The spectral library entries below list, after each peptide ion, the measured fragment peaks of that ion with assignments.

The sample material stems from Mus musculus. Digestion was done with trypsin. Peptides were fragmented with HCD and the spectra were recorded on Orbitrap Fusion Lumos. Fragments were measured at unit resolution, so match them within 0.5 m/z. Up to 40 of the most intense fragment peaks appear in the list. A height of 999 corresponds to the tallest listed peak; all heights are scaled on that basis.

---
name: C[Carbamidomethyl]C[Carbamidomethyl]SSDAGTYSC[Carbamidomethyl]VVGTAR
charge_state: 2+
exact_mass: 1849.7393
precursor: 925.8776
x: [133.1, 145.1, 147.1, 175.1, 178.1, 183.1, 201.0, 246.2, 291.1, 317.1, 321.0, 322.1, 347.1, 391.0, 404.2, 405.3, 408.0, 483.2, 503.3, 504.2, 519.3, 602.3, 610.1, 611.3, 762.4, 763.2, 801.7, 821.8, 849.5, 850.4, 851.3, 862.6, 863.4, 908.2, 909.4, 917.7, 918.5, 928.2, 1012.3, 1013.4]
abundance: [326, 215, 643, 208, 999, 250, 235, 235, 221, 245, 574, 291, 449, 206, 926, 481, 295, 188, 604, 201, 219, 241, 193, 197, 207, 307, 270, 187, 814, 421, 337, 207, 818, 241, 283, 391, 238, 217, 191, 215]
ann: ["a1", null, null, "y1", null, null, null, "y2", null, null, "b2", null, "y3", null, "y4", null, "b3", null, "y5", "y5 isotope", null, "y6", "b5", null, "y7", null, null, null, "y8", "y8 isotope", null, null, null, null, null, "prec-NH3++", null, null, null, null]
Chance of being right: 99%

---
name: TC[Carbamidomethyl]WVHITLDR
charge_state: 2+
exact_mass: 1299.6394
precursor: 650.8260
x: [119.1, 120.1, 129.1, 136.1, 159.1, 175.1, 177.1, 187.1, 262.1, 263.1, 289.1, 341.0, 355.1, 357.1, 359.0, 377.8, 388.1, 429.1, 448.2, 504.3, 505.2, 520.4, 547.2, 600.4, 617.3, 618.4, 633.1, 641.5, 642.3, 646.2, 684.2, 754.4, 755.3, 797.4, 799.4, 853.4, 854.4, 862.2, 881.9, 1039.5]
abundance: [189, 172, 255, 107, 233, 298, 162, 171, 533, 178, 118, 128, 148, 186, 165, 236, 146, 172, 327, 351, 128, 356, 116, 254, 345, 125, 211, 214, 171, 220, 147, 999, 332, 114, 143, 559, 247, 106, 115, 120]
ann: [null, null, null, null, "immonium W", "y1", null, null, "b2", null, null, null, null, null, null, "y6++", null, null, "b3", "y4", "y4 isotope", "y8++", "b4", "y9++ or y5-NH3", "y5", "y5 isotope", null, null, null, null, "b5", "y6", "y6 isotope", "b6", null, "y7", "y7 isotope", null, null, "y8"]
Chance of being right: 99%

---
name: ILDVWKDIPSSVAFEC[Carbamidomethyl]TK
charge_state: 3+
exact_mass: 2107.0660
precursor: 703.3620
x: [120.1, 129.1, 131.1, 147.1, 149.1, 159.1, 171.1, 185.1, 187.1, 199.1, 203.1, 221.1, 227.1, 315.2, 342.2, 343.3, 408.2, 441.2, 473.2, 503.2, 537.2, 563.4, 644.3, 684.3, 685.3, 686.2, 729.4, 741.5, 755.2, 756.3, 757.3, 758.3, 834.2, 835.1, 854.4, 870.4, 871.3, 941.6, 942.5, 983.5]
abundance: [48, 86, 101, 999, 68, 82, 511, 74, 63, 204, 113, 42, 117, 40, 97, 48, 64, 57, 40, 50, 69, 85, 72, 176, 174, 43, 44, 41, 309, 106, 91, 44, 42, 42, 52, 81, 40, 163, 38, 72]
ann: ["immonium F", "y1-H2O", null, "y1", null, "immonium W", null, null, null, "a2", null, null, "b2", null, "b3", null, "y3", "b4", null, null, "y4", "y10++", null, "y5", null, null, null, "y13++", "y6", "y6 isotope", null, null, null, null, "y7", "b7", "b7 isotope", "y16++", null, "b8"]
Chance of being right: 99%

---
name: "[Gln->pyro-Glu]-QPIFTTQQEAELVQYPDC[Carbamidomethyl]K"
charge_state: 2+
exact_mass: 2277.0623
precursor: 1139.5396
x: [120.0, 147.1, 148.1, 149.0, 185.1, 233.1, 249.1, 294.3, 307.2, 344.2, 373.1, 422.1, 441.2, 469.4, 519.2, 520.1, 552.2, 553.2, 570.2, 571.2, 617.2, 627.2, 635.3, 637.0, 653.3, 654.2, 682.2, 683.2, 735.2, 781.3, 792.2, 793.2, 799.3, 810.3, 811.4, 899.1, 909.4, 926.3, 927.4, 1022.6]
abundance: [164, 633, 94, 94, 125, 81, 102, 162, 388, 92, 72, 71, 222, 98, 999, 189, 168, 108, 210, 76, 76, 77, 85, 71, 310, 109, 444, 112, 92, 114, 92, 214, 102, 265, 82, 83, 177, 91, 76, 77]
ann: ["immonium F", "y1", null, null, null, null, null, null, "y2", null, null, "y3", "a4", null, "y4", "y4 isotope", "b5-H2O", null, "b5", "b5 isotope", null, null, null, null, "b6-H2O", null, "y5", "y5 isotope", null, "b7-H2O", "y6-H2O", "y6-NH3", "b7", "y6", "y6 isotope", null, "y7 or b8-H2O", null, null, "y8"]
Chance of being right: 99%

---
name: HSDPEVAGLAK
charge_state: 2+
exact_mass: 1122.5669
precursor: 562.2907
x: [110.1, 129.2, 130.1, 147.1, 175.1, 196.1, 201.1, 218.1, 219.1, 225.1, 239.1, 244.1, 291.1, 317.1, 340.1, 347.2, 388.2, 450.2, 456.4, 465.2, 465.9, 499.3, 544.2, 545.2, 546.3, 553.6, 554.3, 680.0, 727.4, 736.4, 784.3, 785.4, 793.3, 794.2, 899.4, 900.5, 907.4, 929.3, 986.5, 987.4]
abundance: [565, 259, 116, 999, 136, 154, 197, 204, 110, 318, 121, 170, 139, 103, 237, 120, 101, 166, 170, 399, 109, 139, 161, 298, 126, 653, 360, 367, 152, 106, 405, 255, 197, 106, 211, 124, 98, 105, 163, 129]
ann: [null, "y1-H2O", null, "y1", null, null, "y2-NH3", "y2", null, "b2", null, null, null, null, "b3", null, "y4", "y9++", null, null, null, null, null, null, null, "prec-H2O++", null, null, null, "b7", "y8", "y8 isotope", "b8", "b8 isotope", "y9", "y9 isotope", null, null, "y10", "y10 isotope"]
Chance of being right: 99%